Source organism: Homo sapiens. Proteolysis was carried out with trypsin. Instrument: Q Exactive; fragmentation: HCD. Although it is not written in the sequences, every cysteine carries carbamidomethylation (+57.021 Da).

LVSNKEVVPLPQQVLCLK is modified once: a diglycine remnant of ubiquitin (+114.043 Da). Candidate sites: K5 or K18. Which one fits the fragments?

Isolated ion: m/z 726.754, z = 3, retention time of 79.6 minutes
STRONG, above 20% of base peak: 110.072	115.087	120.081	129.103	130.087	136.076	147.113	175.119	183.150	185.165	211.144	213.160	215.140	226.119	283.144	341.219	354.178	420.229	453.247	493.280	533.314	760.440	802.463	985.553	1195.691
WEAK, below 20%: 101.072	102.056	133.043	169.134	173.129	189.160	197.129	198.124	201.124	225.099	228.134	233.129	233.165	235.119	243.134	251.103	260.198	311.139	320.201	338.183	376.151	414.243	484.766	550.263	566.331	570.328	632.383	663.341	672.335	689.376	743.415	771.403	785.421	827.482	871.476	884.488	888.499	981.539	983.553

There is a fit between y8++ at 493.280, y6 at 760.440 and y8 at 985.553 and K5, and none between y8++ at 493.280, y6 at 760.440 and y8 at 985.553 and K18. The modification is placed on K5, which gives LVSNK(+114.04)EVVPLPQQVLCLK.

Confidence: good, 90%
Identified fragments: 493.280 (y8++), 985.553 (y8), 185.165 (a2), 213.160 (b2), 760.440 (y6), 1195.691 (y10), 129.103 (y1-H2O), 354.178 (internal PQQ), 341.219 (internal QVL), 420.229 (y3), 147.113 (y1), 130.087 (y1-NH3), 533.314 (y4), 453.247 (internal PQQV), 884.488 (b7), 983.553 (b8), 484.766 (y8-NH3++), 632.383 (y5), 743.415 (y6-NH3), 102.056 (imm. E), 101.072 (imm. Q), 260.198 (y2), 871.476 (y7-NH3), 570.328 (internal K(+114.04)EVV), 785.421 (b6), 566.331 (internal PQQVL), 888.499 (y7), 133.043 (imm. C(cam))